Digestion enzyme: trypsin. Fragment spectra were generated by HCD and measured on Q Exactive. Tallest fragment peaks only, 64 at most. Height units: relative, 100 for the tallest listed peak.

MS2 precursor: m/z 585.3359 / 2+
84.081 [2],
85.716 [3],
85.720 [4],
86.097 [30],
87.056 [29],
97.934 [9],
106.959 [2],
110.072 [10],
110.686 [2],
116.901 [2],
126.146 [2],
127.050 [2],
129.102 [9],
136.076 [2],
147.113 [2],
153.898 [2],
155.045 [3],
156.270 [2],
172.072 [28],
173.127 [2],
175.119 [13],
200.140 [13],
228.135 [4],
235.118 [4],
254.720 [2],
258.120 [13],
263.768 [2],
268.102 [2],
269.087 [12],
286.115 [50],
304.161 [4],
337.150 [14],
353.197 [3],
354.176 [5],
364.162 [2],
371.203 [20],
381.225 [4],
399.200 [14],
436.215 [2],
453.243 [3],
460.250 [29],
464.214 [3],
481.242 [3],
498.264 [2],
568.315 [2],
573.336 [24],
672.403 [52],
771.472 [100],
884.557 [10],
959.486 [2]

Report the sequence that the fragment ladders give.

With m/z 585.3359 and charge 2+, the precursor has a neutral mass of 1168.657 Da.

Reading the y ions from the C-terminus, with water plus a proton (19.018) as the start:
y1 175.119: +156.101 = R
y2 304.161: +129.042 = E
y? 460.250: +156.089 = a gap consistent with R, or G + V
y? 573.336: +113.086 = L/I
y? 672.403: +99.067 = V
y? 771.472: +99.069 = V
y? 884.557: +113.085 = L/I
Subtracting the last y ion from MH+: 285.11 = a gap, not read here

b-ion series, N-terminus onward, starting at 1.007 (a proton):
b2 172.072: +171.065 = a gap consistent with G + N
b3 286.115: +114.043 = N
b4 399.200: +113.085 = L/I
b5 498.264: +99.064 = V

Together the steps give [gap 171.065]NLVVL[gap 156.089]ER, with each open stretch written as its mass. Each L may be isoleucine.

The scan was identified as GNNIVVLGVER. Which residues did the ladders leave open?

171.065: GN, 171.064 by calculation
156.089: GV, 156.090 by calculation
Calculated mass 1168.656 Da; observed 1168.657 Da.

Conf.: 99%
Annotated peaks:
86.10  imm L/I
87.06  imm N
155.05  b2-NH3
172.07  b2
175.12  y1
200.14  int NI-CO
228.14  int NI
258.12  a3
268.10  b3-H2O
269.09  b3-NH3
286.12  b3
304.16  y2
371.20  a4
399.20  b4
460.25  y4
481.24  b5-NH3
498.26  b5
573.34  y5
672.40  y6
771.47  y7
884.56  y8